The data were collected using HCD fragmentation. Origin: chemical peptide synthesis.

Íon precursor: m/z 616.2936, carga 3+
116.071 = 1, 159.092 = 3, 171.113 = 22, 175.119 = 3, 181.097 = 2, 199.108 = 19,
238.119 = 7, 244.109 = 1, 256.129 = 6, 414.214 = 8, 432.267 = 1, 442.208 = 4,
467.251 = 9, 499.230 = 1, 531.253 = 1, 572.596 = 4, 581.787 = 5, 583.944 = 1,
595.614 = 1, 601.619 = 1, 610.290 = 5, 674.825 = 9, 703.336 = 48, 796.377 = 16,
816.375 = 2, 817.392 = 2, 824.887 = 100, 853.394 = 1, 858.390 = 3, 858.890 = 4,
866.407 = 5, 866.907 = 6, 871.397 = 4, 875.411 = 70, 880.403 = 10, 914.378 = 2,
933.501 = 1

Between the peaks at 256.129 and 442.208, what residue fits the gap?
Taking the difference yields 186.079, in agreement with tryptophan (W), residue mass 186.079.

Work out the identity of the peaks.
- y1 +R, 175.119
- y3 +TR, 432.267
- y7, 933.501
- y7^2, 467.251
- y9^2 +ND, 581.787
- y10^2 +W, 674.825
- y11^2 +G, 703.336
- y12^2 +W, 796.377
- y12^3, 531.253
- y13^2 +G, 824.887
- y14^2 +T, 875.411
- y14^3, 583.944
- b2 +PT, 199.108
- b3 +G, 256.129
- b4 +W, 442.208
- b5 +G, 499.230
- b8 +WND, 914.378
- y6-17, 817.392
- y13-17^2, 816.375
- y14-18^2, 866.407
- b2-18, 181.097
- b3-18, 238.119
- a2, 171.113
- a4, 414.214
- precursor-18^3, 610.290
- internal GW, 244.109
- immonium W, 159.092
- y14-18^2 13C, 866.907

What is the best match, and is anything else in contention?
PTGWGWNDVIC[+57.0215]ETRR
How sure: 0.99